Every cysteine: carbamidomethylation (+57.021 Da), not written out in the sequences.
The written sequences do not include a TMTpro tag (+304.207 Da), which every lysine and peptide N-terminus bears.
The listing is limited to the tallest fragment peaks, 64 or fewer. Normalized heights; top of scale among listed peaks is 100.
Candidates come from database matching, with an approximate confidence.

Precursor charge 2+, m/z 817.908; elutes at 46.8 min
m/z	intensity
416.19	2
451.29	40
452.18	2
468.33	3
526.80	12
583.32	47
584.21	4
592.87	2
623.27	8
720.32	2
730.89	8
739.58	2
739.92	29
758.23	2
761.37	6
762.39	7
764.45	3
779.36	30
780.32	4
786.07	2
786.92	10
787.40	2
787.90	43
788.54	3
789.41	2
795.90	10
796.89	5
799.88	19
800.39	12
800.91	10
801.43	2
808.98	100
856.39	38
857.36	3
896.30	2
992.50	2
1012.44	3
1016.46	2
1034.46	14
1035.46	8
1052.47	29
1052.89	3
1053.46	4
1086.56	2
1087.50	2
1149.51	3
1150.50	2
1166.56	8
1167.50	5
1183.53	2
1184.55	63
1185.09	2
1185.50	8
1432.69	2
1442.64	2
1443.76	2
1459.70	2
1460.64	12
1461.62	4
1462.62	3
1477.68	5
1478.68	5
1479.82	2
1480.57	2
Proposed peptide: YDTGDRGDYLR
Probability: 99%
Other possibilities: n/a
Modifications: only the fixed ones
Elemental formula: C64[13C]7H108N18[15N]2O24
Calculated monoisotopic mass: 1633.8021 Da
Explained intensity: 65%
Peak labels: 451.29 -> y3+, 452.18 -> y3+ iso1, 468.33 -> b1+, 526.80 -> y9++, 583.32 -> b2+, 623.27 -> y5+, 761.37 -> y6-H2O+, 762.39 -> y6-NH3+, 779.36 -> y6+, 780.32 -> y6+ iso1, 808.98 -> parent-H2O++, 856.39 -> b5+, 857.36 -> b5+ iso1, 1012.44 -> b6+, 1034.46 -> y9-H2O+, 1052.47 -> y9+, 1149.51 -> y10-H2O+, 1166.56 -> b8-H2O+, 1184.55 -> b8+, 1432.69 -> a10+, 1442.64 -> b10-H2O+, 1460.64 -> b10+, 1461.62 -> b10+ iso1

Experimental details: The specimen is from Streptomyces formicae. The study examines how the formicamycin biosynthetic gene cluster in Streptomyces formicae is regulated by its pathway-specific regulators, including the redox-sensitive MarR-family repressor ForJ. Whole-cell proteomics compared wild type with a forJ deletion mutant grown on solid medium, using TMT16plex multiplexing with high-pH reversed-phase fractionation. Conditions of this sample: material: whole-cell biomass; medium: SFM agar; time: 5 days growth. Proteins were digested with trypsin. Acquired on Orbitrap Eclipse with CID. Low-resolution MS/MS; allow 0.5 m/z on fragment masses.